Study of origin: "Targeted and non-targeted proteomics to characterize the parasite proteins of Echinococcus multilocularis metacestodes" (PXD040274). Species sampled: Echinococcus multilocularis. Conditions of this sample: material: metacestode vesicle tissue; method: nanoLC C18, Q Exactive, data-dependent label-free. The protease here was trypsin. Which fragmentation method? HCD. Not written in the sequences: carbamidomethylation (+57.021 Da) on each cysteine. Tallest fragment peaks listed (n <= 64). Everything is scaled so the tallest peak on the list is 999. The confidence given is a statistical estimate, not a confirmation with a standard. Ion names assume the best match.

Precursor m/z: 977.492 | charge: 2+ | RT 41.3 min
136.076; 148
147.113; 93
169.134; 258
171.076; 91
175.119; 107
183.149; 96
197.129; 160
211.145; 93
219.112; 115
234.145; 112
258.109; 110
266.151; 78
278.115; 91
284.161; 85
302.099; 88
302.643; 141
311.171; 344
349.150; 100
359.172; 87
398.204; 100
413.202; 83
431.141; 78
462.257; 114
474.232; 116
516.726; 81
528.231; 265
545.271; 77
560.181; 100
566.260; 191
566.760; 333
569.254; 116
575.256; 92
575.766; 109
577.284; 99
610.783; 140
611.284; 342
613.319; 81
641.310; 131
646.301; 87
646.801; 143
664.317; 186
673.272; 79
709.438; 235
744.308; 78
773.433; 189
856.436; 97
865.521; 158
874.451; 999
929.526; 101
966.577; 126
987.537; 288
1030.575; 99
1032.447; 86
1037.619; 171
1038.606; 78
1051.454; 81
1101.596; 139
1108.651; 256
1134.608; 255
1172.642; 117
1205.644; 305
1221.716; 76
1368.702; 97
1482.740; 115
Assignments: 147.113 y1 +K; 234.145 y2 +S; 462.257 y4 +DI; 577.284 y5 +D; 664.317 y6 +S; 874.451 y8 +PL; 987.537 y9 +L; 1134.608 y10 +F; 1205.644 y11 +A; 1368.702 y12 +Y; 1482.740 y13 +N; 646.301 y6-H2O; 856.436 y8-H2O; 171.076 b2-H2O; 258.109 b3-H2O; 569.254 b6-NH3; 266.151 int. SPV-H2O; 284.161 int. SPV; 311.171 int. PVN; 349.150 int. NYA; 398.204 int. SPVN; 413.202 int. PLSD; 474.232 int. PVNY; 528.231 int. PLSDD; 545.271 int. PVNYA; 136.076 imm. Y
Plausible peptides:
1. STSPVNYAFLPLSDDISK: 99%
Formula: C88H136N20O30; Calculated mass: 1952.9731 Da; Explained intensity: 47%; Cleavages seen: 11 of 17; From protein: Protein XRP2 (EmuJ_001174400, A0A068XTY7); Location: 148-165; Taxon: Echinococcus multilocularis